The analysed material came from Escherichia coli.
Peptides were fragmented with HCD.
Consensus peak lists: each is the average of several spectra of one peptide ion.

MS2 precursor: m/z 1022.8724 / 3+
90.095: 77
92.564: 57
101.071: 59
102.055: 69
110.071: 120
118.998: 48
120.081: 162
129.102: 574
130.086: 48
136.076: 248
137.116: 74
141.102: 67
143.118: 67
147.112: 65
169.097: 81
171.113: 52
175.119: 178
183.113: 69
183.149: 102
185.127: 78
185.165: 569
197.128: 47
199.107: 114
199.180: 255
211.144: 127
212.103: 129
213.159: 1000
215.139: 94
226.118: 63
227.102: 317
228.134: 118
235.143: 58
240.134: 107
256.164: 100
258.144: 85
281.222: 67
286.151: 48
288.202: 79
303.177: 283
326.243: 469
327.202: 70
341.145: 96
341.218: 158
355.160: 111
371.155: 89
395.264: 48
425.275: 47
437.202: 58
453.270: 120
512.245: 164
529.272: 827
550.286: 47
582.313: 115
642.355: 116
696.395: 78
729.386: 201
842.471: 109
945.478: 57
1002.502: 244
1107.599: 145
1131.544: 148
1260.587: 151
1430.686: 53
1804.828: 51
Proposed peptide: LVLINPELLEKSGETGIEEGCLSIPEQR, probability 99%
Modifications: none; Calculated mass: 3065.5955 Da; Intensity explained: 68%; Bond coverage: 14 of 27; Protein match: Peptide deformylase (def, P0A6K3)
Peak assignments: {"213.16": "b2", "529.27": "y4", "185.17": "a2", "326.24": "b3", "227.10": "int PE", "303.18": "y2", "1002.50": "y9", "729.39": "y6", "175.12": "y1", "512.25": "y4-NH3", "341.22": "int LIN", "1260.59": "y11", "1131.54": "y10", "212.10": "int NP", "211.14": "int IP", "453.27": "int PELL", "228.13": "int IN", "642.36": "y5", "582.31": "int PELLE", "199.11": "int PE-CO", "355.16": "int PEQ", "842.47": "y7", "240.13": "int EK-H2O", "183.15": "int IP-CO", "341.15": "int NPE", "258.14": "int EK", "102.06": "Imm-E", "143.12": "int GI-CO", "101.07": "Imm-Q", "945.48": "y8", "1430.69": "y13", "171.11": "int GI", "1804.83": "y17", "286.15": "y2-NH3"}